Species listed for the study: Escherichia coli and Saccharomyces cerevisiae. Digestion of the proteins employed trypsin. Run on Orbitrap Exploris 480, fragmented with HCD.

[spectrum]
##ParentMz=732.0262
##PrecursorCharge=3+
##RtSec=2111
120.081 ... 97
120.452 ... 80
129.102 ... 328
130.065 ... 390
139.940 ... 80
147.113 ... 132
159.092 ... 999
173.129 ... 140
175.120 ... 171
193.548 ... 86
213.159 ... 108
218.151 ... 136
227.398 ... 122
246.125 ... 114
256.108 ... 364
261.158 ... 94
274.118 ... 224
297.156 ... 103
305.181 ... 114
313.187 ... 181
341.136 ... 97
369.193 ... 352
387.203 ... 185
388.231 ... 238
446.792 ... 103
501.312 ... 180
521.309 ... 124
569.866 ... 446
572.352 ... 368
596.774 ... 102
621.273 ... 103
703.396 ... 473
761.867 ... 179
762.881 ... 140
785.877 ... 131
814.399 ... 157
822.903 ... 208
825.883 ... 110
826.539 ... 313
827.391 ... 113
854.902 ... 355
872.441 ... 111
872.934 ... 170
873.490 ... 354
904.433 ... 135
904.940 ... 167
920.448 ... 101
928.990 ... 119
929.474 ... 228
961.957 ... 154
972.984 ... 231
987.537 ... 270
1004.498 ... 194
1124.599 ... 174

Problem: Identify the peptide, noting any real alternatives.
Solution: WSLVGEHNM[Oxidation]HNGLMAIAAAR
Conf.: firm, 99%

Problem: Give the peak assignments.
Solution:
y1: 175.120
y4: 388.231
y5: 501.312
y6: 572.352
y7: 703.396
y9: 873.490
y10: 987.537
y11: 1124.599
y14(2+): 761.867
y16(2+): 854.902
y17(2+): 904.433
y19(2+): 1004.498
b2: 274.118
b3: 387.203
y16-CH4SO(2+): 822.903
y17-CH4SO(2+): 872.441
b2-H2O: 256.108
b3-H2O: 369.193
a2: 246.125
int(LV): 213.159
immonium W: 159.092
y17(2+)+i: 904.940